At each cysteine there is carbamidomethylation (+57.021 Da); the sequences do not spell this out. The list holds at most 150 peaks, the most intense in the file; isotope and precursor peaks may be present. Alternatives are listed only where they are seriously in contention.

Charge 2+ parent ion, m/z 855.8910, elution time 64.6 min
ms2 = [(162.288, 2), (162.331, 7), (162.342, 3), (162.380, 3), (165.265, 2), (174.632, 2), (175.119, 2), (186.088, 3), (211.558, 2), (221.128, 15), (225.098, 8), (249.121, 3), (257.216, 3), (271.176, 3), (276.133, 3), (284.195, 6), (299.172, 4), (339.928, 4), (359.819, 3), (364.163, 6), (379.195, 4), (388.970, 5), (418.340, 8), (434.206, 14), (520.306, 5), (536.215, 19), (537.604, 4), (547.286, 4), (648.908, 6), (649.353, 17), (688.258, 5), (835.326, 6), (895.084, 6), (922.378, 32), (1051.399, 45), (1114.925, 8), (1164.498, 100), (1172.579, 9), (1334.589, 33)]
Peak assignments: y3 +CGK at 364.163 | y5 +GD at 536.215 | y8 +NNA at 835.326 | y9 +S at 922.378 | y10 +E at 1051.399 | y11 +L at 1164.498 | y13 +GI at 1334.589 | b2 +TF at 249.121 | b4 +QG at 434.206 | b5 +I at 547.286 | a2 at 221.128 | QG internal at 186.088 | FQ internal at 276.133 | GIL internal at 284.195 | QGI internal at 299.172
Likeliest peptide: TFQGILESNNAGDCGK, firm
Mods: only the fixed ones; Theoretical neutral mass: 1709.7679 Da; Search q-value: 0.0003; Residues whose order the peaks leave open: T1-F2, N9-A11, G12-D13, C14-K16

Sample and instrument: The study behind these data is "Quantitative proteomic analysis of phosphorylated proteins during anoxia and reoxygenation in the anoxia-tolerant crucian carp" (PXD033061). Sample source (organism): Carassius carassius. Sample details: material: brain; extract: phosphopeptides (TiO2 enrichment). Protease: trypsin. Run on Q Exactive.